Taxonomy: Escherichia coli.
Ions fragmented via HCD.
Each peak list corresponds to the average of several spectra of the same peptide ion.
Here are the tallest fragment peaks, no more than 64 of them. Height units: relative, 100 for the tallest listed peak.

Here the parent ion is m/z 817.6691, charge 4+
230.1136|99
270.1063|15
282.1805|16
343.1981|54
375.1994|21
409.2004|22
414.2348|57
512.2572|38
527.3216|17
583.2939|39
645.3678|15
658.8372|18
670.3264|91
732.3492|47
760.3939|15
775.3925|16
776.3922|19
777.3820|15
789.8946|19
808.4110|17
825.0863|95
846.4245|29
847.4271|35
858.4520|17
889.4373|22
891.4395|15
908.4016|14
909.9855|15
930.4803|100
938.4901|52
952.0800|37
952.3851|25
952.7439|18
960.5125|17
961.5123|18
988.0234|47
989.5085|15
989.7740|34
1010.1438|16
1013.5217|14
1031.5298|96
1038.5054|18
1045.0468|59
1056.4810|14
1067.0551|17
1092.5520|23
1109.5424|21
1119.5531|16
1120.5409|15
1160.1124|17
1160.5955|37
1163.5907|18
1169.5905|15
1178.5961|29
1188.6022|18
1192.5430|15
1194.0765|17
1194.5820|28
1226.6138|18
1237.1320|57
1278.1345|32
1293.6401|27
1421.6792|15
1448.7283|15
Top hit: TQLAIGKPAPLGAHYDGQGVN(deam)FTLFSAHAER (confidence 99%)
Modified residues: deamidation on N21; Molecular formula: C147H223N41O44; Theoretical neutral mass: 3266.6473 Da; Intensity explained: 47%; Source protein: Glycogen debranching enzyme (glgX, P15067); Protein's organism: Escherichia coli; Order not fixed by the main ion series: T1-Q2, G6-A9, P10-Q18, A29-R31
Fragment matches: {"375.1994": "y(3)", "512.2572": "y(4)", "583.2939": "y(5)", "670.3264": "y(6)", "409.2004": "y(7)(2+)", "930.4803": "y(8)", "1031.5298": "y(9)", "1178.5961": "y(10)", "1194.5820": "y(22)(2+)", "1013.5217": "y(29)(3+)", "760.3939": "y(29)(4+)", "230.1136": "b(2)", "343.1981": "b(3)", "414.2348": "b(4)", "527.3216": "b(5)", "909.9855": "b(18)(2+)", "938.4901": "b(19)(2+)", "988.0234": "b(20)(2+)", "1169.5905": "b(23)(2+)", "1160.5955": "y(10)-H2O", "282.1805": "int. APL"}